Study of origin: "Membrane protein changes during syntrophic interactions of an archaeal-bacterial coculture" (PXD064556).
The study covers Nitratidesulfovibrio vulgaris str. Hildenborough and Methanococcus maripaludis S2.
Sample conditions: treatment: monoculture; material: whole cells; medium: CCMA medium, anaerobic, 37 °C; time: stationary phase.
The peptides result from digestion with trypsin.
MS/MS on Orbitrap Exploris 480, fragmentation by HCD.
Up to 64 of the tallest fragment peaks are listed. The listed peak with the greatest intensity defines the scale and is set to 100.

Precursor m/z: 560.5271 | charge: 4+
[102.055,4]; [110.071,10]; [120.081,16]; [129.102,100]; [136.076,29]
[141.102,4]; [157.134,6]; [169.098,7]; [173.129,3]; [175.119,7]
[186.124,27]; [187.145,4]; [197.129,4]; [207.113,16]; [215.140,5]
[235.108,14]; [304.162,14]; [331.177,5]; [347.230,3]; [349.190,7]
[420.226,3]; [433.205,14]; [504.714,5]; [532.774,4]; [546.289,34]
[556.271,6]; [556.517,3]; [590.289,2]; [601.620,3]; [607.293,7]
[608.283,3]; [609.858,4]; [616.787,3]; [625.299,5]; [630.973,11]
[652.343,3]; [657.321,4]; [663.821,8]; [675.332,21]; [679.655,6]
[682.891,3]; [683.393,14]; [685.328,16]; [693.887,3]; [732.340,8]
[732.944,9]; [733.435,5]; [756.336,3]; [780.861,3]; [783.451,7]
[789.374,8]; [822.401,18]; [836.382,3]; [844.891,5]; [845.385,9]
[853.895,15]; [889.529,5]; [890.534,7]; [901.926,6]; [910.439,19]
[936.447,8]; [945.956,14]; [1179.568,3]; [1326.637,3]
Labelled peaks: 175.119 [y1], 304.162 [y2], 433.205 [y3], 546.289 [y4], 675.332 [y5], 822.401 [y6], 936.447 [y7], 532.774 [y8++], 1179.568 [y9], 590.289 [y9++], 1326.637 [y10], 663.821 [y10++], 789.374 [y12++], 853.895 [y13++], 910.439 [y14++], 607.293 [y14+++], 945.956 [y15++], 630.973 [y15+++], 685.328 [y16+++], 186.124 [b2], 349.190 [b3], 420.226 [b4], 657.321 [y5-H2O], 780.861 [y12-NH3++], 844.891 [y13-H2O++], 845.385 [y13-NH3++], 901.926 [y14-NH3++], 169.098 [b2-NH3], 331.177 [b3-H2O], 556.271 [p-NH3++++], 207.113 [int YA-CO], 235.108 [int YA], 102.055 [Imm-E], 110.071 [Imm-H], 120.081 [Imm-F], 136.076 [Imm-Y], 556.517 [p-NH3++++ isotope]
Leading candidate: GKYAIENHFDKNFELEER - 99%
Molecular formula: C100H147N27O32 | Bond coverage: 15 of 17 | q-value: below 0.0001 | Source protein: UTP--glucose-1-phosphate uridylyltransferase (MMP1091, Q6LYA0) | Organism: Methanococcus maripaludis | Observed mass: 2238.079 Da